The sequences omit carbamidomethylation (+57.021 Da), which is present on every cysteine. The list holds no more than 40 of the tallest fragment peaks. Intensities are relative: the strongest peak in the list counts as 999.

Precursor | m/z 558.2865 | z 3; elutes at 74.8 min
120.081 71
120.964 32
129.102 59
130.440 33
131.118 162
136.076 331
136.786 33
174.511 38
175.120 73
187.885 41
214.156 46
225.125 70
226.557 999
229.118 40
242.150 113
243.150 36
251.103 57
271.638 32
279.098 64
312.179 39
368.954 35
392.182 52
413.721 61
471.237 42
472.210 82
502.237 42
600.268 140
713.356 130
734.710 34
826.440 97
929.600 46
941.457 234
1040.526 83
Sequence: LQLDYVDLLQCHR (prob. 0.99)
Chemical formula: C73H117N21O22S
Calculated mass: 1671.8403 Da
Precursor error: -1.6 ppm
Explained intensity: 51%
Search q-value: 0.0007
From protein: NADP-dependent oxidoreductase domain-containing protein (FOMPIDRAFT_1054845, S8EYW1)
Measured neutral mass: 1671.838 Da
Annotated peaks: y1 (175.12); y2 (312.18); y3 (472.21); y4 (600.27); y5 (713.36); y6 (826.44); y6(2+) (413.72); y7 (941.46); y7(2+) (471.24); y8 (1040.53); b2 (242.15); b2-NH3 (225.13); a2 (214.16); LD internal (229.12); DY-CO internal (251.10); DY internal (279.10); LDY internal (392.18); Imm-Y (136.08)

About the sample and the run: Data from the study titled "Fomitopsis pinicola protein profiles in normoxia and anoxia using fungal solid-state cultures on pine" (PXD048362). This sample is of Fomitopsis pinicola origin. Digestion enzyme: trypsin. The data come from Orbitrap Exploris 480.